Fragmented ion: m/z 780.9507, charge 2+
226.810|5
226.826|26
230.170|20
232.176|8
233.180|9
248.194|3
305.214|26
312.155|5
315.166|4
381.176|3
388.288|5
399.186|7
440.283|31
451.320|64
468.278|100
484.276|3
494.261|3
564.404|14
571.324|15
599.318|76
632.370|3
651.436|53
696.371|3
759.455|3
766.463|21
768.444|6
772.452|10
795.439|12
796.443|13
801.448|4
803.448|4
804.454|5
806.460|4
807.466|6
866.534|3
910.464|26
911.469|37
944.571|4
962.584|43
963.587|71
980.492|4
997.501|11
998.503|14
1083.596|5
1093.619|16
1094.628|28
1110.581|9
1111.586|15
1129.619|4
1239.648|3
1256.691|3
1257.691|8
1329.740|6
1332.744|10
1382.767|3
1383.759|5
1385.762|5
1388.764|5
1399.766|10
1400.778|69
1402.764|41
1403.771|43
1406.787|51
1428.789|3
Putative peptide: (+304.21)-YMPVDSIK(+304.21) 99%
Error: -0.6 ppm
Explained intensity: 47%
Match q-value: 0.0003
Source protein: Lipoprotein (Bd3070, Q6MIS8)
Residues: 418-425
Order not shown by the fragments: none
Assigned peaks:
b1	468.278
b2	599.318
y1	451.320
y3	651.436
y6	962.584
a1	440.283
tag ion	305.214
b5	910.464
y4	766.463
y7	1093.619
a2	571.324
y2	564.404
b4	795.439
b6	997.501
b7	1110.581
internal PVDS	399.186
internal PVD	312.155
y6-H2O	944.571
b3	696.371

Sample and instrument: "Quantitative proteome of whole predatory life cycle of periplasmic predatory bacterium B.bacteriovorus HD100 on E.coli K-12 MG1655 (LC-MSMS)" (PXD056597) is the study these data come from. Sample: Bdellovibrio bacteriovorus HD100. The sample: strain: HD100 and K-12 MG1655; material: cell pellet; genotype: wild type; medium: Ca/HEPES buffer. Proteolysis was carried out with trypsin. The experiment used Orbitrap Fusion Lumos as its mass spectrometer.